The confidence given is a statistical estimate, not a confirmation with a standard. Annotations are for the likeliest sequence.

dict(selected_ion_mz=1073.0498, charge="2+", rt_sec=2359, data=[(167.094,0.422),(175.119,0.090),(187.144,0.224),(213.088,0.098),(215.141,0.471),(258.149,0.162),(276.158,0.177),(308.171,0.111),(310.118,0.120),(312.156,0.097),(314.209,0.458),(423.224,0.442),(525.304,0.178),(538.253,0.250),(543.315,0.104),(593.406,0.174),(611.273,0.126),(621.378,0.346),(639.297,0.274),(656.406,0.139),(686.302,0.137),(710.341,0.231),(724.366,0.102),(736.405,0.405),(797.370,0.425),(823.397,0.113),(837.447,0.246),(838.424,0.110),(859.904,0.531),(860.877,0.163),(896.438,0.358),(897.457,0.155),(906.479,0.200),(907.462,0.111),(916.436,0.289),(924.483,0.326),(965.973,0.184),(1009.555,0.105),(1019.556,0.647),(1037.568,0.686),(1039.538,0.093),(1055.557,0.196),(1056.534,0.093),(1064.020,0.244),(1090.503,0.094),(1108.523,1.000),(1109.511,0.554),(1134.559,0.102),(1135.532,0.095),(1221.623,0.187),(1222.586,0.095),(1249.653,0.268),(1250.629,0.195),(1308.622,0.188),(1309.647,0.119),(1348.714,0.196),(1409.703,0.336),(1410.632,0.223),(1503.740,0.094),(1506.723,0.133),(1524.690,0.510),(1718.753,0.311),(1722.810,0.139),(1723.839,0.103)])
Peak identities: 276.158 y2 +EK, 423.224 y3 +F, 538.253 y4 +D, 639.297 y5 +T, 710.341 y6 +A, 797.370 y7 +S, 896.438 y8 +V, 1108.523 y10 +PD, 1221.623 y11 +L, 1308.622 y12 +S, 1409.703 y13 +T, 1524.690 y14 +D, 1718.753 y15 +H(+57.02), 859.904 y15++, 916.436 y16++ +L, 965.973 y17++ +V, 215.141 b2 +TI, 314.209 b3 +V, 621.378 b5 +LH(+57.02), 736.405 b6 +D, 837.447 b7 +T, 924.483 b8 +S, 1037.568 b9 +L, 1249.653 b11 +PD, 1348.714 b12 +V, 258.149 y2-H2O, 1090.503 y10-H2O, 1506.723 y14-H2O, 906.479 b8-H2O, 1019.556 b9-H2O, 187.144 a2, 1064.020 precursor-H2O++, 213.088 int(PD), 308.171 int(LH(+57.02)), 310.118 int(H(+57.02)D), 312.156 int(PDV)
Best candidate: TIVLH(+57.02)DTSLPDVSATDFEK (0.90)
Mods: carbamidomethylation on H5; Theoretical neutral mass: 2144.0637 Da; Intensity explained: 72%; Bond coverage: 15 of 18; Protein: Ketohexokinase (KHK, P50053); Protein's organism: Homo sapiens

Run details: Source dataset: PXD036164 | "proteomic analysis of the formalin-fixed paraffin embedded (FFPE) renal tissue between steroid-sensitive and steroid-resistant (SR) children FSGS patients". The origin of the sample is Homo sapiens. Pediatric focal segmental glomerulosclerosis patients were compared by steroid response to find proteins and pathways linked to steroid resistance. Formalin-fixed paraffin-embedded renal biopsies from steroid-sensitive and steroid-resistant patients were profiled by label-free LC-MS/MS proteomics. FFPE sections deparaffinized (xylene, ethanol series), lysed/reduced/alkylated at 99°C, trypsin digested, C18 desalted; EASY-nLC 1200 C18 75 min gradient on Q Exactive HF-X, DDA, HCD. Conditions of this sample: material: kidney biopsy, formalin-fixed paraffin-embedded; clinical group: focal segmental glomerulosclerosis (children). Peptides were produced with trypsin as the protease. MS2 fragmentation method: HCD.